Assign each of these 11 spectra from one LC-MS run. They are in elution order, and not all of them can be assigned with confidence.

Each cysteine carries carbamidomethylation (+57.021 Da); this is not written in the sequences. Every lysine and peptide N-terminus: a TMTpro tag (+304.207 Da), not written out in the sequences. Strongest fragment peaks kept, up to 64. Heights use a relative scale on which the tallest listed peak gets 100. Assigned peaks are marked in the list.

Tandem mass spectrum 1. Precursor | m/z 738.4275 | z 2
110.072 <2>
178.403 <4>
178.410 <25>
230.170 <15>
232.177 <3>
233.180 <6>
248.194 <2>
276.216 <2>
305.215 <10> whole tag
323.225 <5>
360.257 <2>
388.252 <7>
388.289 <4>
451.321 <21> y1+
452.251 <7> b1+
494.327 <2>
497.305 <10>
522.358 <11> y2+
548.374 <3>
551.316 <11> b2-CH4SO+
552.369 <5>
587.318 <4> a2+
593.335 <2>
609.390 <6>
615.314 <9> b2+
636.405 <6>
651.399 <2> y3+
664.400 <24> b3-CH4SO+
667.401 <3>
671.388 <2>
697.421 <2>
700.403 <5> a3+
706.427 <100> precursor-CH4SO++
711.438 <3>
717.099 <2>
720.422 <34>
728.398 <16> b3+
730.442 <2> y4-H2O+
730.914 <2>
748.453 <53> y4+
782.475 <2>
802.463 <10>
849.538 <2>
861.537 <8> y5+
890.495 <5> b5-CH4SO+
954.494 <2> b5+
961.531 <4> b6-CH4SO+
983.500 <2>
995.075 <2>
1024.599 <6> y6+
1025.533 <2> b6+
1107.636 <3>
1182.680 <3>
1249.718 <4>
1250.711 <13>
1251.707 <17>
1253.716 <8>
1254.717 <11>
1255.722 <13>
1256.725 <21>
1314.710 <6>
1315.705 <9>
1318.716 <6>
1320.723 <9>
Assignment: M[+15.9949]YLPEAK - firm
Mods: oxidation on M1
From protein: Cleavage and polyadenylation specificity factor subunit 1 (CPSF1, Q10570)

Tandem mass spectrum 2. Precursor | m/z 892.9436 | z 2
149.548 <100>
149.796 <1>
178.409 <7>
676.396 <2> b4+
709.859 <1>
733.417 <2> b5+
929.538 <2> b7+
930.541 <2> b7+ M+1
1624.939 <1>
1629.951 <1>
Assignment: SNGLGPVM[+15.9949]SGNTAYP - tentative

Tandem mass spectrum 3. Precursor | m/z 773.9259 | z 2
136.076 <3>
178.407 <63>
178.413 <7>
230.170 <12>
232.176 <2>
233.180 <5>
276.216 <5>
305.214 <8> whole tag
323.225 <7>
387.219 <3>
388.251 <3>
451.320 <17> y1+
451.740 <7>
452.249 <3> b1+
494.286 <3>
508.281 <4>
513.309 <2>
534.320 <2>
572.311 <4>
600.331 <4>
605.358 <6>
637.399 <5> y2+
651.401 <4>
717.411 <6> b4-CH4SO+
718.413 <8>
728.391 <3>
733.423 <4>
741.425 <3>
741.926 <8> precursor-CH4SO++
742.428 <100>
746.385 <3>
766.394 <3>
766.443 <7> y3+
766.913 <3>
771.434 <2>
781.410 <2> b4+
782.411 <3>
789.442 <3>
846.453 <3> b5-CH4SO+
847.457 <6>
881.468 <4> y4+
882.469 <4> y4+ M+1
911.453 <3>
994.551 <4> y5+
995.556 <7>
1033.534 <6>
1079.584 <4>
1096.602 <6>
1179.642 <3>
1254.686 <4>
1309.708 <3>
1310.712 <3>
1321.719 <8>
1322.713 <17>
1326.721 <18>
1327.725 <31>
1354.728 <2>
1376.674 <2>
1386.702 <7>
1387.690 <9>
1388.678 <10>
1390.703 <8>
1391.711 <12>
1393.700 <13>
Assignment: M[+15.9949]TLDEWK - good
Mods: oxidation on M1

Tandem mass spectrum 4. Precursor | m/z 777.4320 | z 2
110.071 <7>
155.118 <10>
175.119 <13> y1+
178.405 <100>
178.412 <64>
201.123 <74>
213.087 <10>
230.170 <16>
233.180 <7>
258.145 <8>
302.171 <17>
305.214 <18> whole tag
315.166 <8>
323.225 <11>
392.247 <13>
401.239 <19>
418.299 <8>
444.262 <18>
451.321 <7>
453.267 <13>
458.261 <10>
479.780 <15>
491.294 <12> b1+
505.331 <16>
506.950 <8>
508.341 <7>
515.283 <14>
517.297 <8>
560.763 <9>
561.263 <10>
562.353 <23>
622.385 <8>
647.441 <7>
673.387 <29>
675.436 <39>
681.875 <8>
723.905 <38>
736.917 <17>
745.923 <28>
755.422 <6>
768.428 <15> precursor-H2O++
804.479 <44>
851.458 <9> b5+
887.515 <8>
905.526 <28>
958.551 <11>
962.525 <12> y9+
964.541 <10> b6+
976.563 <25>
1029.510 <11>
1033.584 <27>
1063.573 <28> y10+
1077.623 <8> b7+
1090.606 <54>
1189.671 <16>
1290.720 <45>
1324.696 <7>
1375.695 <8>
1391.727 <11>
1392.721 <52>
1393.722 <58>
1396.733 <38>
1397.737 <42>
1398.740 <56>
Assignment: WTTGTIISSQR - fair

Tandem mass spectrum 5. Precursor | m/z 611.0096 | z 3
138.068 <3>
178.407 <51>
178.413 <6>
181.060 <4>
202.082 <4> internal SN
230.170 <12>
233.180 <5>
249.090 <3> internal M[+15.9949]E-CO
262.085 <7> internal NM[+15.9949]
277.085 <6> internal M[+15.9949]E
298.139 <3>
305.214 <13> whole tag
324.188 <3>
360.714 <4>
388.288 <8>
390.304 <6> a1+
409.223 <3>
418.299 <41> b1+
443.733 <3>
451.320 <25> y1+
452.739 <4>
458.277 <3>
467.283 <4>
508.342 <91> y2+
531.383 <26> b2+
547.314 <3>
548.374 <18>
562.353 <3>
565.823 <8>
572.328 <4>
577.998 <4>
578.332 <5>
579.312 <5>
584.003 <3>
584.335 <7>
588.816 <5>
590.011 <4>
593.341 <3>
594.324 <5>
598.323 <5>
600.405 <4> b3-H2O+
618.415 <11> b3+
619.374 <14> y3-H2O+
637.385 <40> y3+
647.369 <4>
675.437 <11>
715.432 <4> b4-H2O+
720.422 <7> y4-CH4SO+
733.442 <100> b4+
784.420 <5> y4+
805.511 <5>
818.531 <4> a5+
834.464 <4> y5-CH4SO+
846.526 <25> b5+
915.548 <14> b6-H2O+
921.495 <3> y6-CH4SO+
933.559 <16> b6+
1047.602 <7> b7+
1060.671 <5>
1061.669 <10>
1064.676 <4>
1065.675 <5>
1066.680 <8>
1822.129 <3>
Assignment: LISDLSNM[+15.9949]EGK - firm
Mods: oxidation on M8
From protein: Nardilysin (NRDC, O43847)

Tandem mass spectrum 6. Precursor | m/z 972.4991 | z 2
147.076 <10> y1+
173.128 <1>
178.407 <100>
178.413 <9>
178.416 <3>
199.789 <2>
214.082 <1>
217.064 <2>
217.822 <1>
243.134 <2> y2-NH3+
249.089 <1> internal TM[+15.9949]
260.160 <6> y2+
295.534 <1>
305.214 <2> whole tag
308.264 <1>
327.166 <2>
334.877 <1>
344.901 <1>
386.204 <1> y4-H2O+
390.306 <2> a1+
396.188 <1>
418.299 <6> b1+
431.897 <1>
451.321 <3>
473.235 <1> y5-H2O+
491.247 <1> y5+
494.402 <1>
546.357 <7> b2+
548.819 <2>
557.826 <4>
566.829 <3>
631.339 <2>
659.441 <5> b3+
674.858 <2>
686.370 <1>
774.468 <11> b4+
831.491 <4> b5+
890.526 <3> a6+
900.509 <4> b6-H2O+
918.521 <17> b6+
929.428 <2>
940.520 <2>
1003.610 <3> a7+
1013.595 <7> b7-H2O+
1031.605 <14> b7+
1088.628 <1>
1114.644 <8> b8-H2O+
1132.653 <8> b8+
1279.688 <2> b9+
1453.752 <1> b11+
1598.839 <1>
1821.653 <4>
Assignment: LQLDGSLTM[+15.9949]SSSGSLQ - firm
Mods: oxidation on M9
From protein: Enhancer of mRNA-decapping protein 4 (EDC4, Q6P2E9)

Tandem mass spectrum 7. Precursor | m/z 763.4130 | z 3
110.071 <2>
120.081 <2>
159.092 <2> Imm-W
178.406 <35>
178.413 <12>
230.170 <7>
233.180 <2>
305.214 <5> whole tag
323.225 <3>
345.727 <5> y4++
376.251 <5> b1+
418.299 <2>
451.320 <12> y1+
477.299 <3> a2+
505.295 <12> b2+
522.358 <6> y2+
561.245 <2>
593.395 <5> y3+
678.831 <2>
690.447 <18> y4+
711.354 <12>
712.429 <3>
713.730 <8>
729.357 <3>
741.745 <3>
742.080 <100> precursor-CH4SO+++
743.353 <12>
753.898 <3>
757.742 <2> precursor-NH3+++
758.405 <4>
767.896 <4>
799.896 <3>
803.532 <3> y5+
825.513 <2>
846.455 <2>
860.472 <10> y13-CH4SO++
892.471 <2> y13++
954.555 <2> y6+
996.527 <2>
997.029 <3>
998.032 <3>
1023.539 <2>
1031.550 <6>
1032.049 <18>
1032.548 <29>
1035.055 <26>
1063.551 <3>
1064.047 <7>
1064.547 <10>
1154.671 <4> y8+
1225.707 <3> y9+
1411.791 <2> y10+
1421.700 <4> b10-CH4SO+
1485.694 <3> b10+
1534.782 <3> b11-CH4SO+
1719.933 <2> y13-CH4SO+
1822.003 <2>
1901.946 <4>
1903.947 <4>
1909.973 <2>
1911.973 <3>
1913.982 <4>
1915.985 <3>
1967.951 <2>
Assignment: AEPM[+15.9949]QWASLELPAAK and a sodium ion in place of a proton (+21.982 Da), position not fixed by the fragments - good
From protein: Cysteine and histidine-rich domain-containing protein 1 (CHORDC1, Q9UHD1)

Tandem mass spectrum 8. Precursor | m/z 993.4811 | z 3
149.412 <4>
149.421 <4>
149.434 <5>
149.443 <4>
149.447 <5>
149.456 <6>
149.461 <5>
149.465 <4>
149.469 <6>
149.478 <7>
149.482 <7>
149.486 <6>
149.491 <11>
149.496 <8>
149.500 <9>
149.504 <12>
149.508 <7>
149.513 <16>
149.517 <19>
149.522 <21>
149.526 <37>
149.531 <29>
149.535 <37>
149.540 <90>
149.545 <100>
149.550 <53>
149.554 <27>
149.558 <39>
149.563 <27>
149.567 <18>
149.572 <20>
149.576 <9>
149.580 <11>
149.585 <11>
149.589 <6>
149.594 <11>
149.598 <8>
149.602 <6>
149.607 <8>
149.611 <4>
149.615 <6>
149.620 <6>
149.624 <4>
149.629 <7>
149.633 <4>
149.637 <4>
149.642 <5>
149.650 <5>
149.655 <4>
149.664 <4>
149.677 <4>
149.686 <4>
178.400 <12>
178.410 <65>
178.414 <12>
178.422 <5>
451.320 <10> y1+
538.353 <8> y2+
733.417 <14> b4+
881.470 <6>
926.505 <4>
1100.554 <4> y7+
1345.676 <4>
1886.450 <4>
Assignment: NISNPPDM[+15.9949]SGWNPFGEDNFSK as its M+1 isotope - speculative

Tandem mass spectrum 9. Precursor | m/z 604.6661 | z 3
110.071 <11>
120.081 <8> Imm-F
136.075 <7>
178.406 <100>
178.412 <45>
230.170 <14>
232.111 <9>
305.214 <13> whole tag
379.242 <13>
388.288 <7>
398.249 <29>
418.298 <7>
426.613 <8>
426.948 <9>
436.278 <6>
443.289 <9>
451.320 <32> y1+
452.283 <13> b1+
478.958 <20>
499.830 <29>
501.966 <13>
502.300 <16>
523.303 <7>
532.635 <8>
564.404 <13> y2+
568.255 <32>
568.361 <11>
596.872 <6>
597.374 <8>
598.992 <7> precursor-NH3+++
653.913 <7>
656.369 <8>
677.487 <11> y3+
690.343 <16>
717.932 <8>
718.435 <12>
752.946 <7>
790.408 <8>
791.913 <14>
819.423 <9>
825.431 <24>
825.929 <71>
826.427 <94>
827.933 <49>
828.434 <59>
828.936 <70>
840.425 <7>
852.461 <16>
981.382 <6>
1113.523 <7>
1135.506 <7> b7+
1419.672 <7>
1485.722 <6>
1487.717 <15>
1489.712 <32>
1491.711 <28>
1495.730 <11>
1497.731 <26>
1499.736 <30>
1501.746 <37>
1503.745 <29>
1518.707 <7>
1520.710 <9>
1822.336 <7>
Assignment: FMQASEDLLK plus a sodium ion in place of a proton (+21.982 Da), site not determined - tentative

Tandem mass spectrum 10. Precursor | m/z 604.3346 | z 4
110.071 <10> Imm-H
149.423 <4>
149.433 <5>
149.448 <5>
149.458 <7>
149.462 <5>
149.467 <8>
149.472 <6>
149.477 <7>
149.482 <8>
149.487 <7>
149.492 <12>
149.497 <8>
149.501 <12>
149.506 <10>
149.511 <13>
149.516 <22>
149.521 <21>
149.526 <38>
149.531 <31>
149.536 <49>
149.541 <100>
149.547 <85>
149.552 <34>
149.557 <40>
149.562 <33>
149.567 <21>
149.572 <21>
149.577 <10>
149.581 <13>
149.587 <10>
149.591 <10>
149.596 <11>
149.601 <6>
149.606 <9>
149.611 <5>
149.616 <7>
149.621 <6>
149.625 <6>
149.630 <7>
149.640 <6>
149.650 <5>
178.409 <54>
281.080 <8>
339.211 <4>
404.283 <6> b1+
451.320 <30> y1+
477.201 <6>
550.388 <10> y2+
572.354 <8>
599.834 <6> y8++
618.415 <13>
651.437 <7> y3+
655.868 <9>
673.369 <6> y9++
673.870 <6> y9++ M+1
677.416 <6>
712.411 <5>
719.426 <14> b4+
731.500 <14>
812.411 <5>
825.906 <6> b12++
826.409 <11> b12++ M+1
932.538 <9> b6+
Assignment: VSLDVNHFAPDELTVK + a sodium ion in place of a proton (+21.982 Da) (site open) - tentative

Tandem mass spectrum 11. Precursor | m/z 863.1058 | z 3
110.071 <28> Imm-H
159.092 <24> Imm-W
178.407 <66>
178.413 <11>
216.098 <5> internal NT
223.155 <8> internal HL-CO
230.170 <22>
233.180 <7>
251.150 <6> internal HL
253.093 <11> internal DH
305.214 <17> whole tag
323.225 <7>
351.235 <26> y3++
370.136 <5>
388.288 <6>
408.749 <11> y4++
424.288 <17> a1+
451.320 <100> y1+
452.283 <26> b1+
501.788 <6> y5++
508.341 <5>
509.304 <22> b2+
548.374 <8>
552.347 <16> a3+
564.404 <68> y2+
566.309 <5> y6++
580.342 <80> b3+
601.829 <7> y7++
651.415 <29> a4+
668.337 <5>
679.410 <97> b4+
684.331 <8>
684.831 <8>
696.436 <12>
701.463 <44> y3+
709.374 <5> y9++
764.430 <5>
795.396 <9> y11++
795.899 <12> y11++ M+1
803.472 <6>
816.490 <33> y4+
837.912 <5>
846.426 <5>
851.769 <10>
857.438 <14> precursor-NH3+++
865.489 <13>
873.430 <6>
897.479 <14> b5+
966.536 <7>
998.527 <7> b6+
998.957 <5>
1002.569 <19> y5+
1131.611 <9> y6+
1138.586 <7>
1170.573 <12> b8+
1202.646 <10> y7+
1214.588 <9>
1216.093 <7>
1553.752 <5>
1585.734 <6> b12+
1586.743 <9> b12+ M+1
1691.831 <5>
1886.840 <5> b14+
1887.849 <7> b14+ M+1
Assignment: FGAVW[+31.9898]TGDNTAEWDHLK - good
Mods: dioxidation on W5
From protein: Neutral alpha-glucosidase AB (GANAB, Q14697)

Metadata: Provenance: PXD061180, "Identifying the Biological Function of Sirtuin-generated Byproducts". Sample: Homo sapiens. Cleaved with trypsin. The measurements used Orbitrap Fusion Lumos as the mass spectrometer and HCD for fragmentation.